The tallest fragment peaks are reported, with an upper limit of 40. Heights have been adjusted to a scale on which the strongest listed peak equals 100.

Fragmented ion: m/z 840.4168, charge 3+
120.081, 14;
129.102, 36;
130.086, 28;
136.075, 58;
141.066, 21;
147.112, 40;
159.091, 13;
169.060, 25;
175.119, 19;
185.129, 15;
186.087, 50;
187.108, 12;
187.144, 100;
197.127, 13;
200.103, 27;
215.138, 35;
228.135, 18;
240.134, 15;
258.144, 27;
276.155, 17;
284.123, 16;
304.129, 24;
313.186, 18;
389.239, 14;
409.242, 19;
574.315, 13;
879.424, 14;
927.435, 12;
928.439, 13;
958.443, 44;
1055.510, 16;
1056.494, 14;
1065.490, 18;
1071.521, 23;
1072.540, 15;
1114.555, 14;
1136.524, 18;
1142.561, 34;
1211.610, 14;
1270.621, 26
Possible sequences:
1. TLEEAREEIAQLAADNNNQYVK - 0.90
Molecular formula: C106H171N31O40
Calculated monoisotopic mass: 2518.2300 Da
Precursor error: -0.6 ppm
Intensity explained: 59%
Cleavages seen: 10 of 21
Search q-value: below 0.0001
Organism: Proteus mirabilis
Order not shown by the fragments: T1-L2, E3-E8, A14-D15, N16-Q19, Y20-V21
Identified fragments:
ion	m/z
a2	187.144
imm. Y	136.075
b8	958.443
y1	147.112
y1-18	129.102
b2	215.138
b10	1142.561
y1-17	130.086
internal-AQ	200.103
b11	1270.621
b9	1071.521
y3	409.242
y10	1136.524
internal-IAQ	313.186
y9	1065.490
internal-IA	185.129
y7	879.424
b2-18	197.127

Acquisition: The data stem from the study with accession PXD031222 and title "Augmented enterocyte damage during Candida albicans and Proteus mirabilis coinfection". Species in the dataset: Candida albicans and Proteus mirabilis HI4320. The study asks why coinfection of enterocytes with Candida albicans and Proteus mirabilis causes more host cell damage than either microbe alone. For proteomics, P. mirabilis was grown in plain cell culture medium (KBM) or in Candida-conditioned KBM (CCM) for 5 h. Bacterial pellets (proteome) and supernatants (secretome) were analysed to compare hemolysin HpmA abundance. Sample conditions: strain: HI4320; medium: KBM cell culture medium; treatment: none (unconditioned medium); time: 5 h. The digest was prepared with trypsin. Mass spectrometer: Q Exactive HF.